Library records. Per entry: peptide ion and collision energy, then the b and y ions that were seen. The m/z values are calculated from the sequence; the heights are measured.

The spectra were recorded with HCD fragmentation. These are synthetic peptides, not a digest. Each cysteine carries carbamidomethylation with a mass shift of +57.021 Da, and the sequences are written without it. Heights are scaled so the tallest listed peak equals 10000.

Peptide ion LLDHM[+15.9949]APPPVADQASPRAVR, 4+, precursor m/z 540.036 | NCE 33
(175.119, 700) = y_1
(345.224, 100) = y_3
(349.171, 600) = b_6^2
(397.697, 1801) = b_7^2
(422.902, 300) = y_12^3
(442.757, 2300) = y_8^2
(446.223, 900) = b_8^2
(455.253, 900) = y_13^3
(479.261, 200) = b_4
(487.604, 300) = y_14^3
(494.750, 200) = b_9^2
(500.270, 600) = y_9^2
(535.789, 2800) = y_10^2
(585.323, 1899) = y_11^2
(626.297, 400) = b_5
(633.849, 10000) = y_12^2
(682.376, 2800) = y_13^2
(697.334, 3301) = b_6
(730.902, 400) = y_14^2
(766.421, 100) = y_15^2
(794.387, 400) = b_7
(884.506, 200) = y_8

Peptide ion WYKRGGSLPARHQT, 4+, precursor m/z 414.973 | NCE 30
(120.066, 5713) = y_1
(248.124, 1071) = y_2
(346.187, 1428) = b_5^2
(350.150, 714) = b_2
(355.191, 9287) = y_6^2
(385.183, 714) = y_3
(393.883, 714) = y_11^3
(424.904, 2500) = b_11^3
(436.581, 3572) = y_12^3
(455.249, 1071) = y_8^2
(470.590, 4644) = b_12^3
(474.756, 1071) = b_8^2
(490.936, 8931) = y_13^3
(513.276, 357) = b_13^3
(541.284, 1071) = y_4
(590.321, 1428) = y_11^2
(636.852, 3215) = b_11^2
(691.367, 1428) = b_5
(705.381, 714) = b_12^2
(709.374, 10000) = y_6
(948.505, 357) = b_8

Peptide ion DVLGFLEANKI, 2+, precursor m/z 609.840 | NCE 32
(132.102, 500) = y_1
(215.103, 10000) = b_2
(260.197, 1300) = y_2
(328.187, 1500) = b_3
(374.240, 1700) = y_3
(385.208, 2000) = b_4
(445.277, 1899) = y_4
(574.320, 2800) = y_5
(687.404, 3101) = y_6
(834.472, 2400) = y_7
(891.493, 8398) = y_8
(1004.578, 3601) = y_9

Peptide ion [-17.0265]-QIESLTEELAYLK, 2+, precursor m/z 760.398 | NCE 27
(147.113, 2400) = y_1
(225.123, 1500) = b_2
(260.197, 2500) = y_2
(354.166, 1899) = b_3
(423.260, 2600) = y_3
(441.198, 2500) = b_4
(483.761, 200) = y_8^2
(494.297, 1899) = y_4
(554.282, 900) = b_5
(583.819, 300) = y_10^2
(607.381, 1100) = y_5
(655.330, 1500) = b_6
(736.424, 1899) = y_6
(784.372, 200) = b_7
(865.467, 3101) = y_7
(913.415, 1000) = b_8
(966.514, 10000) = y_8
(1026.499, 800) = b_9
(1079.598, 2100) = y_9
(1097.536, 600) = b_10
(1166.630, 1400) = y_10

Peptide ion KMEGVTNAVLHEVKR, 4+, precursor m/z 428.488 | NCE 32
(175.119, 3899) = y_1
(201.645, 400) = y_3^2
(260.143, 800) = b_2
(294.184, 200) = y_7^3
(303.214, 900) = y_2
(323.665, 300) = b_6^2
(334.696, 10000) = y_5^2
(389.185, 1400) = b_3
(391.238, 8398) = y_6^2
(402.282, 2400) = y_3
(440.772, 4199) = y_7^2
(446.207, 5000) = b_4
(476.290, 5000) = y_8^2
(531.325, 6299) = y_4
(533.312, 4099) = y_9^2
(545.275, 5298) = b_5
(583.836, 1400) = y_10^2
(646.323, 800) = b_6
(668.384, 7402) = y_5
(760.366, 800) = b_7
(781.468, 5698) = y_6
(831.403, 300) = b_8
(880.536, 1100) = y_7
(951.573, 300) = y_8

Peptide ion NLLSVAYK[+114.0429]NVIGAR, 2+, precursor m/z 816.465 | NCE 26
(175.119, 1300) = y_1
(228.134, 3799) = b_2
(246.156, 800) = y_2
(303.178, 3999) = y_3
(341.218, 3799) = b_3
(416.262, 2200) = y_4
(428.250, 1899) = b_4
(515.330, 500) = y_5
(527.319, 400) = b_5
(553.309, 800) = y_9^2
(598.356, 2100) = b_6
(602.844, 500) = y_10^2
(629.373, 3201) = y_6
(646.359, 1500) = y_11^2
(693.891, 300) = b_12^2
(702.902, 4199) = y_12^2
(759.444, 2600) = y_13^2
(761.419, 400) = b_7
(871.511, 3201) = y_7
(1003.557, 1000) = b_8
(1034.574, 6001) = y_8
(1105.611, 10000) = y_9
(1117.600, 500) = b_9
(1204.680, 2800) = y_10
(1216.668, 1000) = b_10
(1291.712, 6899) = y_11
(1329.753, 1801) = b_11
(1386.774, 300) = b_12
(1404.796, 1899) = y_12
(1457.811, 400) = b_13